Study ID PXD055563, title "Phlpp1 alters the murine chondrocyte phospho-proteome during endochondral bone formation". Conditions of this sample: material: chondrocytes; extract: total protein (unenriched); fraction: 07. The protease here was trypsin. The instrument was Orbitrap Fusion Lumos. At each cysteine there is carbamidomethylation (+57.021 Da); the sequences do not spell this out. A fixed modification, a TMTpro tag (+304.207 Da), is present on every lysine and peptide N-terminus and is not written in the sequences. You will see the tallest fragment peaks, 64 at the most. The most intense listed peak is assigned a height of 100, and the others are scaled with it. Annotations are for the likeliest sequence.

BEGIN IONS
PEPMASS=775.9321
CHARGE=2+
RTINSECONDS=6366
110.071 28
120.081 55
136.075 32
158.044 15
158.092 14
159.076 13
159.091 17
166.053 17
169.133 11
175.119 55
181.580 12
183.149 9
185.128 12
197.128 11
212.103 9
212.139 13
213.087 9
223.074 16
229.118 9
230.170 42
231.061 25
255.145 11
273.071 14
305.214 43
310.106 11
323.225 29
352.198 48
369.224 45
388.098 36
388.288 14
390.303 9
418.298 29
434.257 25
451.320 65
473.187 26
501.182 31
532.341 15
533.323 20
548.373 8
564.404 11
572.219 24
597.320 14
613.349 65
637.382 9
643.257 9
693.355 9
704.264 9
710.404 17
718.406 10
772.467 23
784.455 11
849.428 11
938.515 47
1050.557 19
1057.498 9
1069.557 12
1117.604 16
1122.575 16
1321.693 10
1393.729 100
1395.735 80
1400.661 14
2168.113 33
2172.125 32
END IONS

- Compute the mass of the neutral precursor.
  Subtract 1.00728 from the m/z and multiply the result by 2: 1549.850 Da.

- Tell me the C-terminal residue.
  Residue: arginine (R).

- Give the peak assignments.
  175.119 → y1 +R
369.224 → y3 +PP
613.349 → y5 +MI
1117.604 → y9
434.257 → b1 +E
597.320 → b2 +Y
710.404 → b3 +L
938.515 → b5 +LD
1069.557 → b6 +M
158.092 → y1-NH3
255.145 → y2-NH3
352.198 → y3-NH3
136.075 → imm(Y)
305.214 → whole tag

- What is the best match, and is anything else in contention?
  {"EYLLDMIPPR": 0.99}

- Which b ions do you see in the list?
  b1, b2, b3, b5 and b6.